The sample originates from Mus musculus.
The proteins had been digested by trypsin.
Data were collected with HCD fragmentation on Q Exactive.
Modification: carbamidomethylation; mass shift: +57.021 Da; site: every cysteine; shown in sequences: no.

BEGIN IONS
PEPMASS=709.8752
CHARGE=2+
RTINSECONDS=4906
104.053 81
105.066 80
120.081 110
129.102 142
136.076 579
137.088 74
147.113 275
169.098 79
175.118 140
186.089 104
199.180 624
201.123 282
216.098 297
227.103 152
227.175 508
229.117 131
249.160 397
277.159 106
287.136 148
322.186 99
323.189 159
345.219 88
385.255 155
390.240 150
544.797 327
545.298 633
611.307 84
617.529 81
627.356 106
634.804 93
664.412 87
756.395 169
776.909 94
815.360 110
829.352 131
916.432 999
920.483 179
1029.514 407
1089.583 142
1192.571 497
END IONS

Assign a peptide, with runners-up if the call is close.
#1 ILYICENQPLR - 99%

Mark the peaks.
136.076: Imm-Y, 175.118: y1, 199.180: a2, 227.175: b2, 385.255: y3, 390.240: b3, 627.356: y5, 756.395: y6, 916.432: y7, 1029.514: y8, 1192.571: y9

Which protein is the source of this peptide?
Schlafen family member 8 (Slfn8, B1ARD8), residues 627 to 637 (other genes whose proteins hold it: 6).

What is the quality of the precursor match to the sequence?
With a calculated m/z of 709.8767, the error comes to -2.1 ppm.